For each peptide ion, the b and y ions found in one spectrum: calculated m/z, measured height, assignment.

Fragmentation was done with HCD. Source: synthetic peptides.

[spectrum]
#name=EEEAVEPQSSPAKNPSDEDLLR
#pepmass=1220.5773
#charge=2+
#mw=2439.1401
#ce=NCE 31
  175.119 [6.1%] "y1"
  259.092 [4.4%] "b2"
  288.203 [1.1%] "y2"
  388.135 [7.2%] "b3"
  401.287 [10.9%] "y3"
  459.172 [11.8%] "b4"
  516.314 [3.9%] "y4"
  558.241 [9.9%] "b5"
  645.357 [14.0%] "y5"
  677.852 [2.7%] "y12^2+"
  687.283 [7.1%] "b6"
  721.368 [1.5%] "y13^2+"
  760.384 [1.4%] "y6"
  764.884 [1.8%] "y14^2+"
  847.416 [1.6%] "y7"
  877.439 [100.0%] "y16^2+"
  912.395 [1.5%] "b8"
  941.961 [18.1%] "y17^2+"
  944.468 [29.1%] "y8"
  991.495 [9.3%] "y18^2+"
  999.427 [1.9%] "b9"
  1027.013 [10.9%] "y19^2+"
  1058.511 [18.0%] "y9"
  1086.459 [2.3%] "b10"
  1091.535 [9.0%] "y20^2+"
  1156.056 [1.5%] "y21^2+"
  1186.606 [3.9%] "y10"
  1257.643 [1.8%] "y11"
  1354.696 [27.2%] "y12"
  1441.728 [10.7%] "y13"
  1496.686 [4.5%] "b14"
  1528.760 [8.5%] "y14"
  1656.819 [2.1%] "y15"
  1753.871 [37.2%] "y16"
  1795.798 [4.1%] "b17"
  1882.914 [6.4%] "y17"
  1981.983 [1.5%] "y18"

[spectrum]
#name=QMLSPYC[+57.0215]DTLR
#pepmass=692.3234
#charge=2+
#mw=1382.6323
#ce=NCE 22
  175.119 [3.9%] "y1"
  260.106 [19.3%] "b2"
  373.190 [18.3%] "b3"
  460.222 [10.3%] "b4"
  462.716 [42.5%] "y7^2+"
  506.232 [23.0%] "y8^2+"
  562.774 [4.2%] "y9^2+"
  924.424 [100.0%] "y7"
  1011.456 [47.3%] "y8"
  1124.541 [32.5%] "y9"

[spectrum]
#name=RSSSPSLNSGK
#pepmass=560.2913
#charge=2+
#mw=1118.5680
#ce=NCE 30
  147.113 [58.7%] "y1"
  204.134 [67.9%] "y2"
  291.166 [100.0%] "y3"
  405.209 [24.3%] "y4"
  602.289 [30.4%] "b6"
  702.378 [19.6%] "y7"
  715.373 [80.0%] "b7"
  829.416 [91.7%] "b8"
  916.448 [56.8%] "b9"
  963.474 [17.1%] "y10"
  973.470 [66.8%] "b10"

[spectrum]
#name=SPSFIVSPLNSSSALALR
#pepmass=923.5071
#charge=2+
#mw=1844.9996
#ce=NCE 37
  175.119 [38.3%] "y1"
  185.092 [47.1%] "b2"
  272.124 [25.6%] "b3"
  288.203 [5.6%] "y2"
  359.240 [6.1%] "y3"
  419.193 [29.1%] "b4"
  532.277 [26.9%] "b5"
  804.457 [14.2%] "y8"
  918.500 [17.7%] "y9"
  1031.584 [7.7%] "y10"
  1128.637 [100.0%] "y11"
  1215.669 [98.8%] "y12"
  1314.738 [84.8%] "y13"
  1427.822 [21.1%] "y14"

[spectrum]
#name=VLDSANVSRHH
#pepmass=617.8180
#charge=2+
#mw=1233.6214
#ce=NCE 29
  156.077 [100.0%] "y1"
  213.160 [35.0%] "b2"
  293.136 [10.2%] "y2"
  328.187 [19.3%] "b3"
  375.194 [2.5%] "y6^2+"
  410.712 [4.6%] "y7^2+"
  415.219 [7.9%] "b4"
  449.237 [9.0%] "y3"
  454.228 [58.4%] "y8^2+"
  471.754 [1.7%] "b9^2+"
  486.256 [5.4%] "b5"
  511.742 [64.6%] "y9^2+"
  536.269 [47.9%] "y4"
  540.283 [7.8%] "b10^2+"
  568.284 [48.1%] "y10^2+"
  600.299 [13.8%] "b6"
  635.337 [21.6%] "y5"
  699.367 [6.4%] "b7"
  749.380 [41.4%] "y6"
  786.399 [0.9%] "b8"
  820.417 [19.9%] "y7"
  907.449 [24.0%] "y8"
  942.500 [16.0%] "b9"
  1022.476 [62.1%] "y9"
  1079.559 [53.9%] "b10"
  1135.560 [3.6%] "y10"

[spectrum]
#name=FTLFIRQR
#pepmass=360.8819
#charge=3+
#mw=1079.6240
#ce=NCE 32
  175.119 [30.1%] "y1"
  230.143 [2.0%] "y3^2+"
  249.123 [4.3%] "b2"
  286.685 [7.6%] "y4^2+"
  303.178 [12.1%] "y2"
  360.219 [36.4%] "y5^2+"
  362.207 [4.3%] "b3"
  416.761 [78.1%] "y6^2+"
  459.279 [5.0%] "y3"
  467.285 [100.0%] "y7^2+"
  572.363 [4.6%] "y4"
  719.431 [8.4%] "y5"
  778.461 [2.5%] "b6"

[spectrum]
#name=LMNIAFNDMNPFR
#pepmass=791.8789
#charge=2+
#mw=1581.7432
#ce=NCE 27
  175.119 [11.6%] "y1"
  245.132 [13.6%] "b2"
  359.175 [45.8%] "b3"
  419.240 [14.3%] "y3"
  543.296 [8.4%] "b5"
  664.324 [9.5%] "y5"
  893.393 [31.3%] "y7"
  1040.462 [49.7%] "y8"
  1111.499 [100.0%] "y9"
  1224.583 [15.4%] "y10"
  1338.626 [24.1%] "y11"

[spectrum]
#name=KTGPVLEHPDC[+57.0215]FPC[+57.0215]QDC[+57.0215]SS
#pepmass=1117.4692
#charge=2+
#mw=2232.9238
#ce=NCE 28
  353.113 [9.1%] "y3"
  483.293 [9.2%] "b5"
  596.198 [8.4%] "y5"
  596.377 [9.0%] "b6"
  691.332 [6.4%] "b12^2+"
  725.419 [20.0%] "b7"
  756.229 [7.1%] "y6"
  819.874 [5.6%] "b14^2+"
  853.281 [100.0%] "y7"
  862.478 [78.5%] "b8"
  883.903 [32.9%] "b15^2+"
  941.417 [55.2%] "b16^2+"
  1000.350 [9.7%] "y8"
  1002.898 [8.2%] "y17^2+"
  1021.432 [23.1%] "b17^2+"
  1064.948 [27.0%] "b18^2+"
  1074.558 [20.7%] "b10"
  1160.380 [6.2%] "y9"
  1372.460 [21.9%] "y11"
  1381.657 [32.8%] "b12"
  1509.519 [7.4%] "y12"

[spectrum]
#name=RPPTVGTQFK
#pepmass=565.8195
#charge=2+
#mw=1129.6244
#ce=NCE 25
  147.113 [53.1%] "y1"
  254.161 [7.2%] "b2"
  276.169 [10.3%] "b5^2+"
  294.181 [86.2%] "y2"
  355.203 [7.9%] "b7^2+"
  419.233 [17.5%] "b8^2+"
  422.240 [6.5%] "y3"
  452.262 [6.0%] "b4"
  487.769 [16.0%] "y9^2+"
  492.767 [21.1%] "b9^2+"
  523.287 [4.9%] "y4"
  551.330 [17.3%] "b5"
  580.309 [12.4%] "y5"
  608.352 [10.5%] "b6"
  679.377 [6.5%] "y6"
  709.399 [21.0%] "b7"
  837.458 [100.0%] "b8"
  877.478 [6.8%] "y8"
  974.531 [47.4%] "y9"
  984.526 [70.1%] "b9"

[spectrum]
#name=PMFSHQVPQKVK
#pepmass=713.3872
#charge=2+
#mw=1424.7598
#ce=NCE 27
  147.113 [21.3%] "y1"
  229.101 [18.1%] "b2"
  246.181 [23.0%] "y2"
  374.276 [8.1%] "y3"
  376.169 [7.1%] "b3"
  463.201 [13.2%] "b4"
  525.806 [6.1%] "y9^2+"
  590.800 [26.1%] "b10^2+"
  599.388 [74.7%] "y5"
  600.260 [16.5%] "b5"
  640.334 [83.8%] "b11^2+"
  664.861 [26.1%] "y11^2+"
  698.456 [23.4%] "y6"
  728.318 [35.5%] "b6"
  826.515 [22.5%] "y7"
  827.387 [100.0%] "b7"
  1050.605 [23.4%] "y9"
  1052.498 [15.8%] "b9"
  1180.593 [7.8%] "b10"
  1197.674 [15.3%] "y10"

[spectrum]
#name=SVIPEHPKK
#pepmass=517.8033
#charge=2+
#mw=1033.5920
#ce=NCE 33
  147.113 [15.3%] "y1"
  187.108 [39.3%] "b2"
  275.208 [6.8%] "y2"
  300.192 [4.1%] "b3"
  368.211 [23.1%] "y6^2+"
  372.261 [17.8%] "y3"
  424.753 [8.3%] "y7^2+"
  509.319 [10.1%] "y4"
  526.287 [3.4%] "b5"
  638.362 [4.2%] "y5"
  663.346 [1.1%] "b6"
  735.415 [100.0%] "y6"
  848.499 [17.9%] "y7"
  888.494 [1.2%] "b8"

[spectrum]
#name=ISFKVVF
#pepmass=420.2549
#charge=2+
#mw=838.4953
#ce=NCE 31
  166.086 [100.0%] "y1"
  201.123 [43.5%] "b2"
  265.155 [12.2%] "y2"
  476.287 [15.8%] "b4"
  492.318 [30.9%] "y4"
  575.355 [46.9%] "b5"
  639.386 [29.1%] "y5"
  674.424 [15.5%] "b6"
  726.419 [46.5%] "y6"